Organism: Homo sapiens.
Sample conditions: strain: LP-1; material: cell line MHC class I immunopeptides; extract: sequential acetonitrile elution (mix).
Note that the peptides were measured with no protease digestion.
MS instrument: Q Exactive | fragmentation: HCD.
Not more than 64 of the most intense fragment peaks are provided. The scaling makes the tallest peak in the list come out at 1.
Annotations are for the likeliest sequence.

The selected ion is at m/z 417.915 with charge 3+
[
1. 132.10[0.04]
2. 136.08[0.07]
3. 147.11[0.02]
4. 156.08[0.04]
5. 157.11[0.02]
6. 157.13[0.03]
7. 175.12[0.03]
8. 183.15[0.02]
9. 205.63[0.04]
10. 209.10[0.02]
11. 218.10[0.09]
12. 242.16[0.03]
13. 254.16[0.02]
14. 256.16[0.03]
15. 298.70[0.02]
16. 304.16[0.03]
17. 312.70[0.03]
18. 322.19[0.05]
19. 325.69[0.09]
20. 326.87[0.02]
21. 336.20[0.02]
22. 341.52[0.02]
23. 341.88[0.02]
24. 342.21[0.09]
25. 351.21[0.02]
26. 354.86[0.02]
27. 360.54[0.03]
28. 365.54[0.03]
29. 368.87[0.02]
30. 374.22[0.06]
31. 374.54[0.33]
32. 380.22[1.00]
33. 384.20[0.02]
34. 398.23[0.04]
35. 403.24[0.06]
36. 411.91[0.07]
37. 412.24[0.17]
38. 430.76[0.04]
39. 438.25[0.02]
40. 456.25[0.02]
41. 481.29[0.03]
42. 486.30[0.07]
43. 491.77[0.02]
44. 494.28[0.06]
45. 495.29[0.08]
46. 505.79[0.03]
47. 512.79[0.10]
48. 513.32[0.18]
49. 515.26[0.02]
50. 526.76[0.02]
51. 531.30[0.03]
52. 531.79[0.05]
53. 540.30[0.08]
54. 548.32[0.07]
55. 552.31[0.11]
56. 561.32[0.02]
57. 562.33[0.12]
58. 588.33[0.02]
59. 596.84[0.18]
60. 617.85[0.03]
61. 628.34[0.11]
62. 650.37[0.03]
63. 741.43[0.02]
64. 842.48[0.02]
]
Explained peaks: y1 +I at 132.10, y5 at 628.34, y6 +I at 741.43, y7 +T at 842.48, y9(2+) +PR at 548.32, b2 +RP at 254.16, b3(2+) +R at 205.63, b4(2+) +T at 256.16, b5(2+) +I at 312.70, b4-17 at 494.28, b7-17(2+) at 430.76, b8-17(2+) at 495.29, b9-17(2+) at 552.31, precursor-18(3+) at 411.91, precursor-17(3+) at 412.24
Suggested sequence: RPRTIPRENI
Est. probability: 99%
Close rivals: n/a
Formula: C53H94N20O15; Share of listed intensity explained: 21%; Bonds covered: 6 of 9; Source protein: Chromodomain-helicase-DNA-binding protein 1 (CHD1, O14646); Stretches of unproven order: P6-N9